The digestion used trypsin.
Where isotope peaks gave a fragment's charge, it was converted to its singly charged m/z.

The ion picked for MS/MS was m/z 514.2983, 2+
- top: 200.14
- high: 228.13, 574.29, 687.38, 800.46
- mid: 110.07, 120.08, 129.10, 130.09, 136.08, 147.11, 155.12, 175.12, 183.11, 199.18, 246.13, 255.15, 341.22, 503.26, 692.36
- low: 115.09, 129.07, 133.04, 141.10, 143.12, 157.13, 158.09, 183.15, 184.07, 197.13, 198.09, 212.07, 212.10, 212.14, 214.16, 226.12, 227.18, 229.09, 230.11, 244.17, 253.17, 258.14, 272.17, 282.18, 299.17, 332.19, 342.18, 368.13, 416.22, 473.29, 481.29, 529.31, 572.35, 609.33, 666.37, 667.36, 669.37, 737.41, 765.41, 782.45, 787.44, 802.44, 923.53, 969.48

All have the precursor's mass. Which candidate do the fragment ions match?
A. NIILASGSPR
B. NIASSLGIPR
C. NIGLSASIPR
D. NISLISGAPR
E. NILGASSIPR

(A)

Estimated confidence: almost certain
Annotated peaks: {"y1-NH3+": 158.09, "y1+": 175.12, "int(II-CO)": 199.18, "a2+": 200.14, "int(II)": 227.18, "b2+": 228.13, "y2-NH3+": 255.15, "y2+": 272.17, "b3+": 341.22, "y3-NH3+": 342.18, "y4+": 416.22, "y5+": 503.26, "y6+": 574.29, "y7-H2O+": 669.37, "y7+": 687.38, "y8-H2O+": 782.45, "y8+": 800.46}